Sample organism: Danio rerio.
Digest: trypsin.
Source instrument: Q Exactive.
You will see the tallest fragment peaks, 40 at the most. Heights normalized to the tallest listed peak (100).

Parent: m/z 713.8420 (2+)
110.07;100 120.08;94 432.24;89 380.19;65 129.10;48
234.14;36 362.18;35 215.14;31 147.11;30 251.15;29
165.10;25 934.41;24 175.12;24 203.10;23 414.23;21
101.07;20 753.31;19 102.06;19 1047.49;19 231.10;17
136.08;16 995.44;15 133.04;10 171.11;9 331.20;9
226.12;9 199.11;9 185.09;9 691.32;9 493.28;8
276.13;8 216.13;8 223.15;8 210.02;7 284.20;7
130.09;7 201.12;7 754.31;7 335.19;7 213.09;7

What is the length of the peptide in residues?
13 residues in total.

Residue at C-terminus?
Lysine, written K.

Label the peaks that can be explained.
| m/z | ion |
|---|---|
| 102.06 | a(1) |
| 110.07 | H immonium |
| 129.10 | y(1)-H2O |
| 130.09 | y(1)-NH3 |
| 147.11 | y(1) |
| 171.11 | internal-PT-CO |
| 185.09 | internal-DP-CO |
| 199.11 | internal-PT |
| 213.09 | internal-DP |
| 215.14 | a(2) |
| 216.13 | y(2)-H2O |
| 223.15 | internal-IH-CO |
| 234.14 | y(2) |
| 251.15 | internal-IH |
| 335.19 | y(3) |
| 362.18 | b(3)-H2O |
| 380.19 | b(3) |
| 414.23 | y(4)-H2O |
| 432.24 | y(4) |
| 493.28 | b(4) |
| 691.32 | y(7) |
| 934.41 | y(9) |
| 995.44 | b(9) |
| 1047.49 | y(10) |

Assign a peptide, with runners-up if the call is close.
EIHLNESGDPTSK
Chance of being right: 99%